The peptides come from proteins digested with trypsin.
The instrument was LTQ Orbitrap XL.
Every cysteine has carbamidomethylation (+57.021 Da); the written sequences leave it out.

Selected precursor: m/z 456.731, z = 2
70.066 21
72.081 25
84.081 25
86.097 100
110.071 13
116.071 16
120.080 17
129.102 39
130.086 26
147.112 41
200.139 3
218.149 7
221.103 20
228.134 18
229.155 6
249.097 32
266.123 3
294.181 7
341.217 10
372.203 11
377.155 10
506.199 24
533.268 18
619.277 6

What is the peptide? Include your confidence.
(pyro)-QHQELFK 99%

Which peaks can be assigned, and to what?
K-NH3 immonium at 84.081, L/I immonium at 86.097, H immonium at 110.071, F immonium at 120.080, y1-H2O at 129.102, y1-NH3 at 130.086, y1 at 147.112, a2 at 221.103, b2 at 249.097, internal HQ at 266.123, y2 at 294.181, b3 at 377.155, b4 at 506.199, b5 at 619.277